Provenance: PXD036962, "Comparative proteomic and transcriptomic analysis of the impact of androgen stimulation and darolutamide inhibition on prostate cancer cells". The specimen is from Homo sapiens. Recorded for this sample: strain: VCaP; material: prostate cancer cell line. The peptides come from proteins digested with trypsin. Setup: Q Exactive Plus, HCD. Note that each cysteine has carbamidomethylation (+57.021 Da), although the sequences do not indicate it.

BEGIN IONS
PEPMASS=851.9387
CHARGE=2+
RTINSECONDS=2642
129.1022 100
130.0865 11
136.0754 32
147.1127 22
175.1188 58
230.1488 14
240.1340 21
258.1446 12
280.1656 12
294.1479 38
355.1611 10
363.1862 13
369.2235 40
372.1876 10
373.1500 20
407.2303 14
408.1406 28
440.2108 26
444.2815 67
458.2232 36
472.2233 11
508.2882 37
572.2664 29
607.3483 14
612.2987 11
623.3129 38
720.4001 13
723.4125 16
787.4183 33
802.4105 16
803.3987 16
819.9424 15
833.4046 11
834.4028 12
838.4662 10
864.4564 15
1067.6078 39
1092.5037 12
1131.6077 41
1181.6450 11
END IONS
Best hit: AEKENPGLTQDIIM(ox)K
Probability: 90%
Molecular formula: C72H123N19O26S; Precursor mass error: +1.2 ppm; Matched intensity: 45%; Cleavages seen: 6 of 14; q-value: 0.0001; Protein: Programmed cell death protein 10 (PDCD10, Q9BUL8); Species: Homo sapiens; Measured neutral mass: 1701.863 Da; Stretches of unproven order: A1-E4, P6-L8, T9-I12
Identified fragments: [(147.1127, "y1"), (294.1479, "y2"), (407.2303, "y3"), (864.4564, "y7"), (1131.6077, "y10"), (458.2232, "b4"), (572.2664, "b5"), (129.1022, "y1-H2O"), (130.0865, "y1-NH3"), (230.1488, "y2-CH4SO"), (1067.6078, "y10-CH4SO"), (1181.6450, "y11-CH4SO"), (440.2108, "b4-H2O"), (355.1611, "b7-NH3++"), (819.9424, "prec-CH4SO++"), (372.1876, "internal KEN"), (612.2987, "internal PGLTQD")]